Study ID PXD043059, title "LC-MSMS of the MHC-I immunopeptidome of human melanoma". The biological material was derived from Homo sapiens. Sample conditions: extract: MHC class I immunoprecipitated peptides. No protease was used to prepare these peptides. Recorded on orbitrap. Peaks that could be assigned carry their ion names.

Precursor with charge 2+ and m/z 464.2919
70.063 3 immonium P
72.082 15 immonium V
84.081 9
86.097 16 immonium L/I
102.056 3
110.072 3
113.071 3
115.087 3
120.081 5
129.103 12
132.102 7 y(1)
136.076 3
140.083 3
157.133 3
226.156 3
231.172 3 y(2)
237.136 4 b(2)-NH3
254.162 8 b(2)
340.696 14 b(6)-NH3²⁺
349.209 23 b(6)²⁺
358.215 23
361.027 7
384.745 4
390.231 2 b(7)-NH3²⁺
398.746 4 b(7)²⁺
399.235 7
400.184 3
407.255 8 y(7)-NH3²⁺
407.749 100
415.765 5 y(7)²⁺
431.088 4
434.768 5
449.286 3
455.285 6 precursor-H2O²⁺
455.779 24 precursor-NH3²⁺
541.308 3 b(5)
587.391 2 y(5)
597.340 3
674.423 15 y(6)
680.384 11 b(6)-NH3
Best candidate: PRSSLRVL, probability 0.99
Calculated mass: 926.5661 Da
Mass error: +3.3 ppm
Intensity explained: 46%
Backbone bonds with an ion: 6 of 7
Source protein: Splicing factor 3B subunit 3 (SF3B3, Q15393)
Residues: 431-438
Taxon: Homo sapiens
Order taken from the database: S4-L5